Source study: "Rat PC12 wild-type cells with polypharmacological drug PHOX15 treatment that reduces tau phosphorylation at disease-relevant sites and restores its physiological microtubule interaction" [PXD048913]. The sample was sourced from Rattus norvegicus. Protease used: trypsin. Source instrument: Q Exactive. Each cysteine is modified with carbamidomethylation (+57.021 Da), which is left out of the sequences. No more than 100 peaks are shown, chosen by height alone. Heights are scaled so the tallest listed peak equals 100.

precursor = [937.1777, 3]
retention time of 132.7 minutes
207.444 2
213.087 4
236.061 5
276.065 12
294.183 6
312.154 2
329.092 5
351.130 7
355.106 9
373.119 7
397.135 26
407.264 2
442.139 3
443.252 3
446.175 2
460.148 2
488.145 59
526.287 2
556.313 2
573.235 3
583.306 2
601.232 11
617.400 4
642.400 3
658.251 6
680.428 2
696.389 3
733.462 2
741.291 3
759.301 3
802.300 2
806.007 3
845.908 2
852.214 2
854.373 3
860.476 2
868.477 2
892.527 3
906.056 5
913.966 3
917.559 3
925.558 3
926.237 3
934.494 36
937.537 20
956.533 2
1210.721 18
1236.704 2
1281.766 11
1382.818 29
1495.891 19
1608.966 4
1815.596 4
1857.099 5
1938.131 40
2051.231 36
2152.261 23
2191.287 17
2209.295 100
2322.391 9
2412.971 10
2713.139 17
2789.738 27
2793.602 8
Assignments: y2 at 294.183, y3 at 407.264, y5 at 617.400, y10 at 1210.721, y11 at 1281.766, y12 at 1382.818, y13 at 1495.891, y14 at 1608.966, y17 at 1938.131, y18 at 2051.231, y19 at 2152.261, y20 at 2209.295, y21 at 2322.391, b2 at 213.087, b3 at 373.119, b4 at 488.145, b5 at 601.232, b6 at 658.251, b7 at 759.301, y20-18 at 2191.287, b3-18 at 355.106, b7-18 at 741.291, b8-18 at 854.373, a4 at 460.148, a5 at 573.235, int. CD at 276.065, int. LESL at 443.252
Proposed peptide: [-17.0265]-QTCDLGTLESLLLTAPDRPKPLLFK - 0.99
PTMs: cyclisation to pyroglutamate on the N-terminus
Formula: C127H209N31O38S
Monoisotopic mass: 2808.5096 Da
Observed mass: 2808.511 Da
Order not fixed by the main ion series: Q1-T2, E9-L11, P16-K20, P21-L22, F24-K25